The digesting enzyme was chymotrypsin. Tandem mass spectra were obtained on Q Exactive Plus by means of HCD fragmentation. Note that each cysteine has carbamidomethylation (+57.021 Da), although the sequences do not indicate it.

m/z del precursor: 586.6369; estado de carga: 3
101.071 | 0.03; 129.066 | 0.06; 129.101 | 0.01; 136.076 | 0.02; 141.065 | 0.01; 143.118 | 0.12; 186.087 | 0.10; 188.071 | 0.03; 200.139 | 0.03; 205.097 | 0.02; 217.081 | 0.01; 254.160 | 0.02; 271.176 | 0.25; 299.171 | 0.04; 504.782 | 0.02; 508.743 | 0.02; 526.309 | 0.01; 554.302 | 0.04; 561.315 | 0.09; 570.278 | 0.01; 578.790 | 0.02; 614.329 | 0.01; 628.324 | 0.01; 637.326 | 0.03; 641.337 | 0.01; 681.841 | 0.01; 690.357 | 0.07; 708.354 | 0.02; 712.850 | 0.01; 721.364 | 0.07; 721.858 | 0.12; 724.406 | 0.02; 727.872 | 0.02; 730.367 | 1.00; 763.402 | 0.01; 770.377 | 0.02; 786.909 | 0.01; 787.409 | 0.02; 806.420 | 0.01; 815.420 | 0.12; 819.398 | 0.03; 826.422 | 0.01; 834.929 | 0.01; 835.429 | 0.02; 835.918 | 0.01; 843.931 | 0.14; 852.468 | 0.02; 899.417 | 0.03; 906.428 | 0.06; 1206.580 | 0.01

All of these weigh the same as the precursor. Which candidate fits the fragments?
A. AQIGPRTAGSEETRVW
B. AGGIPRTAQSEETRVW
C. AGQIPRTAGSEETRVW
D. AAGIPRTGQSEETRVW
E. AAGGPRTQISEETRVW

B (AGGIPRTAQSEETRVW). Totals of matched b and y ions: 9 for A, 17 for B, 11 for C, 9 for D and 8 for E.

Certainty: near certain
Marked peaks:
- a2, 101.071
- b2, 129.066
- b3, 186.087
- y1, 205.097
- internal SE, 217.081
- internal PR, 254.160
- a4, 271.176
- b4, 299.171
- y8-H2O²⁺, 508.743
- internal PRTAQ, 554.302
- y4, 561.315
- internal PRTAQS, 641.337
- y11²⁺, 681.841
- y5, 690.357
- y12-H2O²⁺, 721.364
- y12-NH3²⁺, 721.858
- b8, 724.406
- b14²⁺, 727.872
- y12²⁺, 730.367
- y13²⁺, 786.909
- y13²⁺ M+1, 787.409
- y14-H2O²⁺, 806.420
- y14²⁺, 815.420
- y6, 819.398
- y15-H2O²⁺, 834.929
- y15-H2O²⁺ M+1, 835.429
- y15²⁺, 843.931
- b9, 852.468
- y7, 906.428
- y10, 1206.580